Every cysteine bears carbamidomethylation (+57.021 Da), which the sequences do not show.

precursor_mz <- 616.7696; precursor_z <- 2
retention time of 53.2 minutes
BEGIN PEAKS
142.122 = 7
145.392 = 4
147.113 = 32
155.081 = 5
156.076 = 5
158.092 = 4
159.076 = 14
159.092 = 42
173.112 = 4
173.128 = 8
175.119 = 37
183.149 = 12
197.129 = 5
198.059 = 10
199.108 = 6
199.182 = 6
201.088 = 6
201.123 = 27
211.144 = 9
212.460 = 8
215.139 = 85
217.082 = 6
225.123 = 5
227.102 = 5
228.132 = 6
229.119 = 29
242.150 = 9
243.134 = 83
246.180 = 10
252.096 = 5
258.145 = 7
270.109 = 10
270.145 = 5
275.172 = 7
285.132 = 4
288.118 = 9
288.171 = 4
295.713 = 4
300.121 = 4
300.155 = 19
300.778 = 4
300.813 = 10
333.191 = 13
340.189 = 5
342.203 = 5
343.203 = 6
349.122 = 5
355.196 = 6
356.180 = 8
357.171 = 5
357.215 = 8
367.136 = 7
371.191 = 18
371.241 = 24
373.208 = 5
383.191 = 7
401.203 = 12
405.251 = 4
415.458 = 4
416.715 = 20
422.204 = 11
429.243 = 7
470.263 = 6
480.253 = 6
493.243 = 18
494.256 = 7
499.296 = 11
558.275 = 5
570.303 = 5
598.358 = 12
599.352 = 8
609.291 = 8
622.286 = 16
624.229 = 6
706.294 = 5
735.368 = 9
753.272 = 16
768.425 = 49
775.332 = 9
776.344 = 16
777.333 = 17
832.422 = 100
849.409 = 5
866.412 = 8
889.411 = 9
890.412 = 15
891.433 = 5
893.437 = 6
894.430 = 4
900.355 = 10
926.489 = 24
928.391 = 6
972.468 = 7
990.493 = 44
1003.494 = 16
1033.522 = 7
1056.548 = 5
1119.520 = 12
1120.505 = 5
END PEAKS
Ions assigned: y1 (147.113); y2 (333.191); y3 (480.253); y4 (609.291); y6 (866.412); b3 (367.136); b5 (624.229); b6 (753.272); b7 (900.355); b3-H2O (349.122); immonium W (159.092)
First choice: NDHQEEFWK (90%)
Calculated monoisotopic mass: 1231.5258 Da
Mass error: -0.9 ppm
Intensity explained: 12%
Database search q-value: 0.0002
Protein: Aminopeptidase B (Rnpep, O09175)
Protein positions: 582-590
Precursor neutral mass: 1231.525 Da
Likely interfering peptide: IEGTPLEAM[+15.9949]QK (2+, m/z 616.81): b2 (243.134); y2 (275.172); b3 (300.155); b4 (401.203); y3 (422.204); y4 (493.243); y5 (622.286); y6 (735.368); y7 (832.422); y9 (990.493)

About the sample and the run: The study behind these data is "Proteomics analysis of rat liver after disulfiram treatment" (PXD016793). Sample: Rattus norvegicus. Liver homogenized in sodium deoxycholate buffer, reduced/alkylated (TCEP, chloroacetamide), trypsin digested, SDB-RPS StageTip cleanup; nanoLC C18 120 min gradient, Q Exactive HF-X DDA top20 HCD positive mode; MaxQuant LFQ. Recorded for this sample: strain: Sprague-Dawley; material: liver; treatment: none (standard diet alone); dose: 0 mg/kg body weight; medium: standard diet; time: 12 weeks. Protease used: trypsin. The data were collected using HCD fragmentation.